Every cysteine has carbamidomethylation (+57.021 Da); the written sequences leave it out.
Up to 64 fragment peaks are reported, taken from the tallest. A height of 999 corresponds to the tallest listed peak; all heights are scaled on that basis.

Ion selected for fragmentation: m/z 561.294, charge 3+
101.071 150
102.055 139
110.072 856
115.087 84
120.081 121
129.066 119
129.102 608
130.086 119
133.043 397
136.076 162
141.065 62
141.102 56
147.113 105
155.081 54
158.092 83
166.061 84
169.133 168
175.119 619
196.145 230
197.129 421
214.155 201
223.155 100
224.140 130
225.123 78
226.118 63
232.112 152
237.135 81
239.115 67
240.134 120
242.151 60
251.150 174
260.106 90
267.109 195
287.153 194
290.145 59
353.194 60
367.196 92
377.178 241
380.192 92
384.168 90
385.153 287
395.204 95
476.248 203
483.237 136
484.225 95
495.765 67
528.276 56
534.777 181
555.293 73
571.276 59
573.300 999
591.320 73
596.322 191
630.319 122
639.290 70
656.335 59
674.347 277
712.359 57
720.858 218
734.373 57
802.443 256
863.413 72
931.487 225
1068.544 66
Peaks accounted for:
175.119: y1 +R
290.145: y2 +D
377.178: y3 +S
476.248: y4 +V
573.300: y5 +P
287.153: y5^2
674.347: y6 +T
802.443: y7 +K
931.487: y8 +E
1068.544: y9 +H
534.777: y9^2
591.320: y10^2 +L
242.151: b2 +QL
555.293: b9^2
158.092: y1-NH3
656.335: y6-H2O
712.359: y12-NH3^2
224.140: b2-H2O
225.123: b2-NH3
384.168: b3-H2O
385.153: b3-NH3
483.237: b4-H2O
484.225: b4-NH3
596.322: b5-H2O
734.373: b6-NH3
367.196: b6-H2O^2
863.413: b7-NH3
495.765: b8-H2O^2
101.071: a1
214.155: a2
169.133: int PV-CO
197.129: int PV
223.155: int LH-CO
232.112: int CV-CO
239.115: int HE-CO
251.150: int LH
260.106: int CV
267.109: int HE
380.192: int LHE
395.204: int HEK
102.055: imm E
110.072: imm H
133.043: imm C(cam)
Candidate: QLCVLHEKTPVSDR [near certain, 99%]
PTMs: only the fixed ones
Molecular formula: C71H120N22O23S

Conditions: The sample was obtained from Homo sapiens. Recorded for this sample: material: peripheral blood mononuclear cell culture supernatant; treatment: untreated control; extract: secreted proteins; method: Q Exactive shotgun proteomics. Fragmentation mode: HCD.